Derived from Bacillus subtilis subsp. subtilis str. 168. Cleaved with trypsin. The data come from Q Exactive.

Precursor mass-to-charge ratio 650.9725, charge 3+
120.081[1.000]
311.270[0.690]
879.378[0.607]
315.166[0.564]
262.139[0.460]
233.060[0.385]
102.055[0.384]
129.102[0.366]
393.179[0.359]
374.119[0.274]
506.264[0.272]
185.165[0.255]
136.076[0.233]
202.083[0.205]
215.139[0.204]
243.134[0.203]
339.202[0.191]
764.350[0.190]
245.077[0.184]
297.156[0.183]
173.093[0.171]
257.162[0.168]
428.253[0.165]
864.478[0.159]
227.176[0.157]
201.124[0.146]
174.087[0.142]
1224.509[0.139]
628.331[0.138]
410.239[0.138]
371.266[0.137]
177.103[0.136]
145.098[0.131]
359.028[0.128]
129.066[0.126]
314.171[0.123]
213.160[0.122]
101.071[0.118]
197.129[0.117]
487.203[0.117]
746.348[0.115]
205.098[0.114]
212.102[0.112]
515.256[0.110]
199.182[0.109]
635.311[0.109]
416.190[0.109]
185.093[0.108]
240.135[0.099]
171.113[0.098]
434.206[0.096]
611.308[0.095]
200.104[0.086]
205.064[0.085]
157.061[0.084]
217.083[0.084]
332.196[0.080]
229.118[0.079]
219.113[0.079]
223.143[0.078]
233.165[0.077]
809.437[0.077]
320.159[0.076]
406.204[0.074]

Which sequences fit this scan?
{"NSLIEAVCELDEELMDK": "99%"}

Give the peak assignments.
imm. E (102.06) | y1-H2O (129.10) | a2 (174.09) | b2 (202.08) | y2 (262.14) | b3-H2O (297.16) | int(IEA) (314.17) | b3 (315.17) | int(DEE) (374.12) | y3 (393.18) | b4-H2O (410.24) | b4 (428.25) | int(ELDE) (487.20) | y4 (506.26) | b6-NH3 (611.31) | b6 (628.33) | y5 (635.31) | y6-H2O (746.35) | y6 (764.35) | y7 (879.38) | y10 (1224.51)

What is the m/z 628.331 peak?
It is b6 at m/z 628.331: the first 6 residues (NSLIEA), charge 1+.

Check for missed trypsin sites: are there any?
None were missed.

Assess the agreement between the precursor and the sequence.
We calculate m/z 650.9727, so the error is -0.3 ppm.

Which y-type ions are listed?
y2, y3, y4, y5, y6, y7 and y10.